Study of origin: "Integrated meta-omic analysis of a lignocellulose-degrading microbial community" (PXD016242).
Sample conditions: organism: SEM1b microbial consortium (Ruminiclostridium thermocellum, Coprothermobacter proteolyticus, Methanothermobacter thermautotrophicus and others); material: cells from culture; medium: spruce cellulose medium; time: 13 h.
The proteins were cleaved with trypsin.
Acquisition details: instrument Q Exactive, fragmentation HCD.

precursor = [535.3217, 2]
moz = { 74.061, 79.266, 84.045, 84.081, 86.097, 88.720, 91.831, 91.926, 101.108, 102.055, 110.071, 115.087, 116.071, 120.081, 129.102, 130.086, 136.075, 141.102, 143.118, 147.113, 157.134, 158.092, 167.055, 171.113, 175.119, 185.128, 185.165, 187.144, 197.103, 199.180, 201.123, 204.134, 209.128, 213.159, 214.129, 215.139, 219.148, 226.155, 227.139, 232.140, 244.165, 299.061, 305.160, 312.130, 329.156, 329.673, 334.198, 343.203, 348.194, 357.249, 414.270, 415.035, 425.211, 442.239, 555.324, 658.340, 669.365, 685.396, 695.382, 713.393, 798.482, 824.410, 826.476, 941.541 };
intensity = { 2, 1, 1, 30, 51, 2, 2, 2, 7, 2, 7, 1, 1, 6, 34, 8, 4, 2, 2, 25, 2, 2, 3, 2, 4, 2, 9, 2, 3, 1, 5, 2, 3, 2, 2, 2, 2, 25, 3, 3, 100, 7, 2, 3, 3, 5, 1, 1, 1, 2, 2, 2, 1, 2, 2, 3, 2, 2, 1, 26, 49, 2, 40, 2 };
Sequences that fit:
#1 GRDLITGLPK | tentative, 50%
#2 GRDLLTGLPK | tentative, 50%
I/L variants: identical fragment masses.
Fragment ions, taking the likeliest candidate:
imm. T	74.06
imm. K-NH3	84.08
imm. L/I	86.10
imm. K	101.11
y1-H2O	129.10
y1-NH3	130.09
GL-CO internal	143.12
y1	147.11
GL internal	171.11
IT-CO internal	187.14
b2-NH3	197.10
b2	214.13
IT internal	215.14
y2-H2O	226.16
y2-NH3	227.14
y2	244.17
b3-NH3	312.13
b3	329.16
b7-H2O++	348.19
y3	357.25
y4	414.27
b4-NH3	425.21
b4	442.24
b5	555.32
a7	685.40
b7-H2O	695.38
b7	713.39
a8	798.48
b8	826.48